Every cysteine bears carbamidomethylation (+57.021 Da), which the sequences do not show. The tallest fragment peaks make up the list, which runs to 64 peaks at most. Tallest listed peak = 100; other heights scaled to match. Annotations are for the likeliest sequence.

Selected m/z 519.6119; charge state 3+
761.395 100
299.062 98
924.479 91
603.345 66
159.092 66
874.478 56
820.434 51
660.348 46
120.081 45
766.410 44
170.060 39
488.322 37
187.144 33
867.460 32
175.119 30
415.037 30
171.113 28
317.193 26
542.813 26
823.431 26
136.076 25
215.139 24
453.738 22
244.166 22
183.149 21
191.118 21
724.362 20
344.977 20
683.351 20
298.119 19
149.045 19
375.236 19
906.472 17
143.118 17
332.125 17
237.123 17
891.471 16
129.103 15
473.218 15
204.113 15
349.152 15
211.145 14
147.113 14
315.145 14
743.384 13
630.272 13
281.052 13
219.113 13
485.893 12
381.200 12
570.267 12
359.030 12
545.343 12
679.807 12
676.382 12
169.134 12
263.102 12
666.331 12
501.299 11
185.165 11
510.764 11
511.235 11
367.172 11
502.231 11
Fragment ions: 120.081 = F immonium, 129.103 = y1-H2O+, 147.113 = y1+, 159.092 = W immonium, 298.119 = b2-NH3+, 315.145 = b2+, 367.172 = internal TGAH, 381.200 = y7++, 473.218 = b4+, 542.813 = y10++, 570.267 = b5+, 660.348 = y6+, 666.331 = b6-NH3+, 683.351 = b6+, 743.384 = y7-H2O+, 761.395 = y7+, 874.478 = y8+
Best candidate: WQASPIITGAHTFK (prob. 99%)
Modified residues: none; Formula: C73H109N19O19; Theoretical neutral mass: 1555.8147 Da; Cleavages seen: 7 of 13; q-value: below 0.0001; Residues the ladder does not order: W1-Q2, A3-S4, G9-F13

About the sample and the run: The sample material stems from Moorella thermoacetica ATCC 39073. Protease: trypsin. Spectra were acquired by HCD fragmentation; the instrument was Orbitrap Fusion Lumos.